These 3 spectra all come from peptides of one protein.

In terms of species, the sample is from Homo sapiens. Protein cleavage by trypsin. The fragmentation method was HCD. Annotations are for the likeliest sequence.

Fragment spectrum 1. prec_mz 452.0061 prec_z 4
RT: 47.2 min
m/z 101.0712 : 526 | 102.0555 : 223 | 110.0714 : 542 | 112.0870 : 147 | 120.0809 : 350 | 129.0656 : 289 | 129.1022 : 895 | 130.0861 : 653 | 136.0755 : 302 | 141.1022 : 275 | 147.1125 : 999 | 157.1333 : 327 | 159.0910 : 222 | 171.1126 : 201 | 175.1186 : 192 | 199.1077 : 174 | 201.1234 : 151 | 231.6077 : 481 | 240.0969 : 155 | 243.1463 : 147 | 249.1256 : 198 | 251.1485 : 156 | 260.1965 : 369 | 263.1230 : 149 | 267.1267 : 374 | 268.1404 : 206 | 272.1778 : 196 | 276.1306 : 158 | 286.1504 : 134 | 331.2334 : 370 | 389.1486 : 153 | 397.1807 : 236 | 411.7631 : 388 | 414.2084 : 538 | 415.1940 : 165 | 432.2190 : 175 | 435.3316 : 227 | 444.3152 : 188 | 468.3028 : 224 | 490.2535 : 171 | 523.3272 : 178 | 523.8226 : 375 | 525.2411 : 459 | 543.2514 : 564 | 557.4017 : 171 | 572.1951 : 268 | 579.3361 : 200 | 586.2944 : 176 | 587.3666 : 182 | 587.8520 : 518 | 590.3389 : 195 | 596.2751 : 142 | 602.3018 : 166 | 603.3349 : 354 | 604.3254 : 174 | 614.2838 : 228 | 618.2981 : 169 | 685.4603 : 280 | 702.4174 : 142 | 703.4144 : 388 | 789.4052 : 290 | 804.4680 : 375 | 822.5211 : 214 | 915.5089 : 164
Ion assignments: y1 at 147.1125, y2 at 260.1965, y3 at 331.2334, y4 at 444.3152, y5 at 557.4017, y6 at 685.4603, y7 at 822.5211, y7 2+ at 411.7631, y8 2+ at 468.3028, b2 at 286.1504, b3 at 415.1940, b4 at 543.2514, b5 at 614.2838, y1-H2O at 129.1022, y1-NH3 at 130.0861, y9-NH3 2+ at 523.8226, y10-NH3 2+ at 587.8520, b2-H2O at 268.1404, b3-H2O at 397.1807, b4-H2O at 525.2411, b4-H2O 2+ at 263.1230, b5-H2O at 596.2751, a1 at 102.0555, a5 at 586.2944, internal LH at 251.1485, internal REQ at 414.2084, imm Q at 101.0712, imm H at 110.0714, imm R-NH3 at 112.0870
Call: EREQAQQLHQLLALK [99%]

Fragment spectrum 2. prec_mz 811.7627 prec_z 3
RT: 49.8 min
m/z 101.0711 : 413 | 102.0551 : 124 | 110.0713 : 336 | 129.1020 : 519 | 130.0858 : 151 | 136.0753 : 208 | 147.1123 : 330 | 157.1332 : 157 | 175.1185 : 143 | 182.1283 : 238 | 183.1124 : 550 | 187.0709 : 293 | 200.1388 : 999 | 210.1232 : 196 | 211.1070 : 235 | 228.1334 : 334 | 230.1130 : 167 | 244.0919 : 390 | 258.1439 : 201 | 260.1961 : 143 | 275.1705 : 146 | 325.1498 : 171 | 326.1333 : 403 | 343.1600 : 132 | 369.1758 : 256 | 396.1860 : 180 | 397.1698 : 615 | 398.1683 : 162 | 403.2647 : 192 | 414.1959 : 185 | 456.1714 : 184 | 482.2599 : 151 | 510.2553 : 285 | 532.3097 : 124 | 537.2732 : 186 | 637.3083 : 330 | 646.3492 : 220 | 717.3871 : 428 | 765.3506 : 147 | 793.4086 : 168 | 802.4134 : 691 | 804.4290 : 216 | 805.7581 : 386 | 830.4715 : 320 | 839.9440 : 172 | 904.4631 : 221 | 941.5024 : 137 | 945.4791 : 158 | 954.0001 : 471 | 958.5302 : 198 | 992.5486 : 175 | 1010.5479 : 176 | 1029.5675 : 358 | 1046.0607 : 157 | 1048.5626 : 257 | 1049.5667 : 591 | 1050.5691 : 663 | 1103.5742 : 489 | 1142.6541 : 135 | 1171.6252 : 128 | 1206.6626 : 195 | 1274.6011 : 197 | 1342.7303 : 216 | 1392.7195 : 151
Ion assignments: y1 at 147.1123, y2 at 275.1705, y3 at 403.2647, y4 at 532.3097, y5 at 646.3492, y6 at 717.3871, y7 at 830.4715, y8 at 958.5302, y9 at 1029.5675, y10 at 1142.6541, y12 at 1342.7303, y14 2+ at 804.4290, y15 2+ at 839.9440, y16 2+ at 904.4631, y17 2+ at 954.0001, y18 2+ at 1010.5479, y19 2+ at 1046.0607, y20 2+ at 1103.5742, b2 at 228.1334, b3 at 343.1600, b4 at 414.1959, y1-H2O at 129.1020, y1-NH3 at 130.0858, y2-NH3 at 258.1439, y8-NH3 at 941.5024, b2-H2O at 210.1232, b2-NH3 at 211.1070, b3-H2O at 325.1498, b3-NH3 at 326.1333, b4-H2O at 396.1860, b4-NH3 at 397.1698, b5-NH3 at 510.2553, b9-H2O at 945.4791, b10-H2O 2+ at 537.2732, b12-NH3 at 1274.6011, b12-H2O 2+ at 637.3083, a1 at 101.0711, a2 at 200.1388, prec-H2O 3+ at 805.7581, internal DA at 187.0709, internal NE at 244.0919, imm E at 102.0551, imm H at 110.0713
Call: QVDAIVEAHQAEIAQLANEKQK [99%]

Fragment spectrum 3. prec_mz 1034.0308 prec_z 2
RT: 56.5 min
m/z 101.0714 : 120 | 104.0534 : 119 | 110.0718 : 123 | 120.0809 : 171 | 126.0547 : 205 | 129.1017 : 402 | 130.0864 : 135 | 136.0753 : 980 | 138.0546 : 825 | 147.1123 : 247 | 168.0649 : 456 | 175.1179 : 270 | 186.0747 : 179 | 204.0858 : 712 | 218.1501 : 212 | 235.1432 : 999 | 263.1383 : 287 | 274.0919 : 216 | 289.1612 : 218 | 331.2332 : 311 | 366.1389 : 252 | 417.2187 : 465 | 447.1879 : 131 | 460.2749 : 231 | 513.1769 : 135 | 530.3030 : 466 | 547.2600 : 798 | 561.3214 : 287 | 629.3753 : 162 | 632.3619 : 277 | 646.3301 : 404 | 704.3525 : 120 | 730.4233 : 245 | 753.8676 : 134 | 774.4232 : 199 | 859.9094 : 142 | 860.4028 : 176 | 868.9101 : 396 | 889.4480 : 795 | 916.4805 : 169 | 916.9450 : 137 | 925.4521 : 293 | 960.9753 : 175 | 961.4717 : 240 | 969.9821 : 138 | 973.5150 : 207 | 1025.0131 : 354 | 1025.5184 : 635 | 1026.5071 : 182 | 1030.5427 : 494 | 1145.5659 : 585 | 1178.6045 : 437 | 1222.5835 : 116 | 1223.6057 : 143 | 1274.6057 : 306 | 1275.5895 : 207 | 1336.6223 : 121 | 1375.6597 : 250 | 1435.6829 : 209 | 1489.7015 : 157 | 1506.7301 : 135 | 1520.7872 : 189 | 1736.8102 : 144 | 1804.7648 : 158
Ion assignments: y1 at 147.1123, y2 at 218.1501, y3 at 331.2332, y4 at 460.2749, y5 at 561.3214, y6 at 632.3619, y11 at 1178.6045, y14 at 1520.7872, b4 at 547.2600, b5 at 646.3301, b6 at 774.4232, b7 at 889.4480, b10 at 1222.5835, b11 at 1336.6223, b12 at 1435.6829, b13 at 1506.7301, b13 2+ at 753.8676, b15 at 1736.8102, b15 2+ at 868.9101, b16 2+ at 925.4521, b17 2+ at 960.9753, y1-H2O at 129.1017, y1-NH3 at 130.0864, b13-NH3 at 1489.7015, b15-H2O 2+ at 859.9094, b15-NH3 2+ at 860.4028, b16-NH3 2+ at 916.9450, prec-H2O 2+ at 1025.0131, prec-NH3 2+ at 1025.5184, imm Q at 101.0714, imm F at 120.0809, b17 2+ 13C at 961.4717
Call: RFQDVKDGFENVATELAK [99%]

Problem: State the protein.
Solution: Leucine-rich repeat and coiled-coil domain-containing protein 1 (LRRCC1, Q9C099).

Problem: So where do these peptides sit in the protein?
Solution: EREQAQQLHQLLALK (570-584), RFQDVKDGFENVATELAK (653-670), QVDAIVEAHQAEIAQLANEKQK (963-984).

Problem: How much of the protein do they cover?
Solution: Sequence coverage is 5% (55 of 1032 residues).